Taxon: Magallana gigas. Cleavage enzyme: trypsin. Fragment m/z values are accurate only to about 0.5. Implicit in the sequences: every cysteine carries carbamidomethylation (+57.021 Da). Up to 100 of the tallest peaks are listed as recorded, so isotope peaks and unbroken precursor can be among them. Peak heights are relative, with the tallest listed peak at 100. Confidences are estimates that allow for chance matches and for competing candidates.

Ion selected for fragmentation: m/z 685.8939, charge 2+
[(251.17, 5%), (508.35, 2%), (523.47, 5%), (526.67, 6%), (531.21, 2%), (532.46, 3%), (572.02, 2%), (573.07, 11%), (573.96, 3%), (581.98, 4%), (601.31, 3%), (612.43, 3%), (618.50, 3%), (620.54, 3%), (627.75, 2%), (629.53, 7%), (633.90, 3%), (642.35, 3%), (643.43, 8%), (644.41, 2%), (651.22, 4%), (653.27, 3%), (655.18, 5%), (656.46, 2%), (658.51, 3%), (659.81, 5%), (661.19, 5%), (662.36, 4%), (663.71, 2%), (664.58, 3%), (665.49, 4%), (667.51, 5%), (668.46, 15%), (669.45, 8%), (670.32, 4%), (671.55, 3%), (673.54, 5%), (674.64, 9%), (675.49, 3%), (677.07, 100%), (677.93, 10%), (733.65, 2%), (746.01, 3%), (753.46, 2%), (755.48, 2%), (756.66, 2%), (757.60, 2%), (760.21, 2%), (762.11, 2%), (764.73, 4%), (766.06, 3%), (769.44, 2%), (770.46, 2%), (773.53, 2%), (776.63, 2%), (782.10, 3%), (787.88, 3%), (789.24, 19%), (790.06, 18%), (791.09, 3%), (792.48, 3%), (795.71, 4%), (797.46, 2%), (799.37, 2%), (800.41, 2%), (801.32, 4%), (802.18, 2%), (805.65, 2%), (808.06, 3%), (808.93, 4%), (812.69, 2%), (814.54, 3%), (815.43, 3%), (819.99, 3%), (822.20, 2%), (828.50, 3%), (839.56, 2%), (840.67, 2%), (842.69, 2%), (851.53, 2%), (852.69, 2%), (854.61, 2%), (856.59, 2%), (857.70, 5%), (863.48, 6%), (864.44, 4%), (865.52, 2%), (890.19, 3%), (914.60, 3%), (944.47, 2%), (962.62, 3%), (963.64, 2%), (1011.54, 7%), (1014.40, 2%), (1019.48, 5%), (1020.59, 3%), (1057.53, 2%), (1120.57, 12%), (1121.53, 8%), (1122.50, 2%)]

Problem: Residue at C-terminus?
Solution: Residue: arginine (R).

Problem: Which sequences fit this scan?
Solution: LHTGVFDIISLR
Confidence in the match: very strong, 99%

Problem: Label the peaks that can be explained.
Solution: 601.31 y5, 863.48 y7, 1019.48 y9, 1120.57 y10, 251.17 b2, 508.35 b5, 770.46 b7, 944.47 y8-H2O, 677.07 p-H2O^2+, 864.44 y7 M+1, 1020.59 y9 M+1, 1121.53 y10 M+1